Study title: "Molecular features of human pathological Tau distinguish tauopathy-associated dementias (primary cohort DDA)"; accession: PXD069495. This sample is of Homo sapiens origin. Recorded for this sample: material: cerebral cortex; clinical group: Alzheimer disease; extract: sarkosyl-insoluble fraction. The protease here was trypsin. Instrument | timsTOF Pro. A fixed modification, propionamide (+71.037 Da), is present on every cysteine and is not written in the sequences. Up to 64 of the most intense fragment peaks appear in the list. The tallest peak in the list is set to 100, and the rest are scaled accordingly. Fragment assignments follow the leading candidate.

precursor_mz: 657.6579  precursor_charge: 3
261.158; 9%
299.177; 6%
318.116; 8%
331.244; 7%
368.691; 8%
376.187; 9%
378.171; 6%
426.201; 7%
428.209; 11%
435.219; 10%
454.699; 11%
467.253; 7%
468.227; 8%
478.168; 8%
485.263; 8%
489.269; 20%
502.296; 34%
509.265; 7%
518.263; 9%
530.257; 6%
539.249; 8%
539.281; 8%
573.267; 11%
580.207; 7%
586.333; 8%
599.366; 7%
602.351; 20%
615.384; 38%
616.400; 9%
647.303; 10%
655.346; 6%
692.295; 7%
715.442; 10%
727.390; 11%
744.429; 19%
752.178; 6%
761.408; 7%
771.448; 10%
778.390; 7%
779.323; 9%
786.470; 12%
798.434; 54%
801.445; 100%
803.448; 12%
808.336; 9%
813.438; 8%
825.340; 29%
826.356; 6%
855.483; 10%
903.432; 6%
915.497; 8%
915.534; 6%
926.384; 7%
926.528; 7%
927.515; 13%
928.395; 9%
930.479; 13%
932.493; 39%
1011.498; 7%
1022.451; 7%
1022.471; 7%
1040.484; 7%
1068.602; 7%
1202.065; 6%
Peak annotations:
y_5	502.30
y_6	615.38
y_7	744.43
y_8	801.45
y_9	932.49
b_4	435.22
b_7	825.34
b_8	926.38
y_5-NH3	485.26
y_7-NH3	727.39
y_17-H2O++	903.43
Sequences that fit:
#1 FSLSCSETLMGELGNIAK (fairly high)
PTMs: only the fixed ones; Monoisotopic mass: 1969.9489 Da; Error: +1.5 ppm; Explained intensity: 37%; Cleavages seen: 8 of 17; Species: Homo sapiens; Observed mass: 1969.952 Da; Order not shown by the fragments: F1-S4, C5-E7, G14-K18
Probable second peptide in the scan: KIEDLGAAMEEALILDNK (3+), giving y_4 489.27, y_5 602.35, y_7 786.47, b_8 798.43